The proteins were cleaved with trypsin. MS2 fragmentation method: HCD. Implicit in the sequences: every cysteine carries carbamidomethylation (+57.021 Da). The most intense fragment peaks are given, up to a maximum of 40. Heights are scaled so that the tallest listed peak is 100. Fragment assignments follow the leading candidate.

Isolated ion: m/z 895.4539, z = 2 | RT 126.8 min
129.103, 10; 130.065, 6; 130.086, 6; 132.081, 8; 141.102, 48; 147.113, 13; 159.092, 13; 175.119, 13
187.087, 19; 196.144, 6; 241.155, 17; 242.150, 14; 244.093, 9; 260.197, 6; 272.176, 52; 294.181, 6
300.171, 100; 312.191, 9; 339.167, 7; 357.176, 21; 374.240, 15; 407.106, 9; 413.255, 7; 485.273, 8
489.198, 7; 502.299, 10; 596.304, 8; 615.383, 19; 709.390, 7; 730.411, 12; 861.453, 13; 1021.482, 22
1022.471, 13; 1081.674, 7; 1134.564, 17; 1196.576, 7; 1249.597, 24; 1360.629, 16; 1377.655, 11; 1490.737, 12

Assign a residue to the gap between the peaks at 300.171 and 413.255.
gap=113.084; residue=leucine or isoleucine (L/I); residue mass=113.084

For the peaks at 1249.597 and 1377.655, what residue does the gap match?
Taking the difference yields 128.058, in agreement with glutamine (Q), residue mass 128.059.

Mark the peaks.
147.113: y1+, 260.197: y2+, 374.240: y3+, 502.299: y4+, 615.383: y5+, 730.411: y6+, 861.453: y7+, 1021.482: y8+, 1134.564: y9+, 1249.597: y10+, 1377.655: y11+, 1490.737: y12+, 300.171: b2+, 413.255: b3+, 129.103: y1-H2O+, 130.086: y1-NH3+, 485.273: y4-NH3+, 1360.629: y11-NH3+, 272.176: a2+, 242.150: internal IQ, 244.093: internal QD, 357.176: internal IQD, 407.106: internal CMD, 159.092: imm. W

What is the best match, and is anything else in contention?
LWIQDLCMDLQNLK - 99%

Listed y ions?
y1, y2, y3, y4, y5, y6, y7, y8, y9, y10, y11 and y12.

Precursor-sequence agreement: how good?
The m/z should be 895.4524 in theory, so the error is +1.7 ppm.

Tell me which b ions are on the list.
b2 and b3.